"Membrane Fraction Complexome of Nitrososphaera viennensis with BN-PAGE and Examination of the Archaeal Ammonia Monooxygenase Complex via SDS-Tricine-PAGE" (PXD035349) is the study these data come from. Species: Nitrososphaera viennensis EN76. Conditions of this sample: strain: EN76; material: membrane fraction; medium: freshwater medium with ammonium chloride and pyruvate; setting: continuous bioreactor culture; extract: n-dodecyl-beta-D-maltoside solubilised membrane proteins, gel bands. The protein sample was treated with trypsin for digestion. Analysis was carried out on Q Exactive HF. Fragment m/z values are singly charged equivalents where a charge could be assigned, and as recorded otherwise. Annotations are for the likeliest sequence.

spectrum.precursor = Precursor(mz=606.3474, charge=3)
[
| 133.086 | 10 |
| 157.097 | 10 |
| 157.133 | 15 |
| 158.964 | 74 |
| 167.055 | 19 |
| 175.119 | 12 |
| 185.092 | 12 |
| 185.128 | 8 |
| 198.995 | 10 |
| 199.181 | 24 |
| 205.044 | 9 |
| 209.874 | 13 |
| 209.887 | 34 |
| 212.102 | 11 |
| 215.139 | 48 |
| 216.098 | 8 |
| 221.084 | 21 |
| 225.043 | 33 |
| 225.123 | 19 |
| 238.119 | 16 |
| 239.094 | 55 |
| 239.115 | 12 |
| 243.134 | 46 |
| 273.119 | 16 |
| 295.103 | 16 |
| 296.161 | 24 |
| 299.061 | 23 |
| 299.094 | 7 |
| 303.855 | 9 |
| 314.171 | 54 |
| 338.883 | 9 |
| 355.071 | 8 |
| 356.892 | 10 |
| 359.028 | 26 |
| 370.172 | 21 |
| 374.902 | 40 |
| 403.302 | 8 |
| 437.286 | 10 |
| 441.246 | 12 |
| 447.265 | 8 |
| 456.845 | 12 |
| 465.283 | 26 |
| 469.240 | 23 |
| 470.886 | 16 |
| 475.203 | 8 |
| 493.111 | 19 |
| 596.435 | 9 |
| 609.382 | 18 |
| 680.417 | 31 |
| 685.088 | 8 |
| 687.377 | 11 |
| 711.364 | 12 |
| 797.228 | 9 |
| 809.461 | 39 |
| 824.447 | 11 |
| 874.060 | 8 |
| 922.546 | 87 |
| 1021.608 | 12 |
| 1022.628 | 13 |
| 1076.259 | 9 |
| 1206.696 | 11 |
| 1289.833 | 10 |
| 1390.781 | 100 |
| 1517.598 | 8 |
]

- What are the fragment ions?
  - y1, 175.119
- a2, 215.139
- b2-H2O, 225.123
- b2, 243.134
- int. SAN, 273.119
- b3-H2O, 296.161
- b3, 314.171
- int. PSAN, 370.172
- int. PSANV, 469.240
- y5, 609.382
- y6, 680.417
- y13-NH3++, 687.377
- y7, 809.461
- y8, 922.546
- y9, 1021.608
- y11, 1206.696
- y13, 1390.781

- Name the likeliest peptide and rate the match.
    EIAIPSANVIEAHIIAR: 0.99